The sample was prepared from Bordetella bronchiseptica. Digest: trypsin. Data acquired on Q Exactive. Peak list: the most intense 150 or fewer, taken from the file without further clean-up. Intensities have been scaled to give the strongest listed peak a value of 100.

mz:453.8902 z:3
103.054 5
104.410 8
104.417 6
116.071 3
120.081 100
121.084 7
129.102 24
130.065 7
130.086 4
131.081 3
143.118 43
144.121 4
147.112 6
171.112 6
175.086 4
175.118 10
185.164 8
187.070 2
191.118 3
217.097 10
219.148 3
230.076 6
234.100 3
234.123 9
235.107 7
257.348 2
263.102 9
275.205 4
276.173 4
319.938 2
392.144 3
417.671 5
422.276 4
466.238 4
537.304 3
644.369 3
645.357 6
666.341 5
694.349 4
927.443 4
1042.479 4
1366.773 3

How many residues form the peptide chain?
Peptide length = 11 residues.

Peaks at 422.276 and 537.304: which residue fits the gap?
That is a gap of 115.028, so it matches aspartate (D) (residue mass 115.027).

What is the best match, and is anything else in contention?
AVFDNFEDFKK, probability 0.99

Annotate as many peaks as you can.
Imm-F	120.081
a2	143.118
y1-H2O	129.102
internal-FD	263.102
Imm-F 13C	121.084
internal-FD-CO	235.107
y1	147.112
internal-DN	230.076
b2	171.112
y5	666.341
y3	422.276
y2	275.205
y1-NH3	130.086
a2 13C	144.121
y8	1042.479
y7	927.443
y4	537.304
internal-FED	392.144

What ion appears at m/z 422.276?
The signal at m/z 422.276 is annotated y3: the last 3 residues (FKK), charge 1+.

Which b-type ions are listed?
b2.

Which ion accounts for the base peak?
The peak at m/z 120.081 is the ion Imm-F, which here means the immonium ion of phenylalanine.

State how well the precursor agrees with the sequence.
The theoretical m/z is 453.8908, which gives an error of -1.4 ppm.